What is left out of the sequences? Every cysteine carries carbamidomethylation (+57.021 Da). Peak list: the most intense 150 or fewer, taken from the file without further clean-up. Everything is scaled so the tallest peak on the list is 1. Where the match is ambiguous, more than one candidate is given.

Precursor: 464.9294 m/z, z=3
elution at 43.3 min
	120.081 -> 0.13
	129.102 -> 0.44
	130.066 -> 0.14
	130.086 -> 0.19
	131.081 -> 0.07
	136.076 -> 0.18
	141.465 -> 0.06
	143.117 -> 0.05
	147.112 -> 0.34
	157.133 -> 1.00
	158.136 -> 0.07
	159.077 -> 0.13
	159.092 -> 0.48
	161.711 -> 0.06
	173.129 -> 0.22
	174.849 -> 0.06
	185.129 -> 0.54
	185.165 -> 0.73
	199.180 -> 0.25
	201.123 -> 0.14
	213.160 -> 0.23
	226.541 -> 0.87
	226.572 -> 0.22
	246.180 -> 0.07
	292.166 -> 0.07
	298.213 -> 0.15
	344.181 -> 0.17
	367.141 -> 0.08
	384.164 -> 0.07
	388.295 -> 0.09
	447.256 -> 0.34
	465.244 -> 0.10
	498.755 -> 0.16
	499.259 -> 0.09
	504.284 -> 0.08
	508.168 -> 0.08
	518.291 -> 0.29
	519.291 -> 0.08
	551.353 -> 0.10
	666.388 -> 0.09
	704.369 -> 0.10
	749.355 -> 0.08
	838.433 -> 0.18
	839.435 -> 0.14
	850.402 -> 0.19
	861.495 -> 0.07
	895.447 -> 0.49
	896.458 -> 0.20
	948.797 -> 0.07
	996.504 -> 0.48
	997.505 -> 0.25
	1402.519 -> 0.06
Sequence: ALLVTGGDDYKIK 99%
Calculated mass: 1391.7660 Da
Precursor mass error: +0.2 ppm
Share of listed intensity explained: 47%
Cleavages seen: 9 of 12
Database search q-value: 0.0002
Precursor neutral mass: 1391.766 Da
Residues the ladder does not order: A1-L2, G7-D8, K11-I12
Fragment ions:
129.102: y_1-H2O
130.086: y_1-NH3
136.076: Imm-Y
147.112: y_1
157.133: a_2
158.136: a_2 13C
185.129: b_2
298.213: b_3
388.295: y_3
498.755: y_9 2+
499.259: y_9 2+ 13C
551.353: y_4
666.388: y_5
838.433: y_7
839.435: y_7 13C
895.447: y_8
896.458: y_8 13C
996.504: y_9
997.505: y_9 13C

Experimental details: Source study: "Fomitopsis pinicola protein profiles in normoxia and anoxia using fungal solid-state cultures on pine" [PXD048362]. The sample originates from Fomitopsis pinicola. Proteins were subjected to digestion with trypsin. For these measurements the instrument was Orbitrap Exploris 480.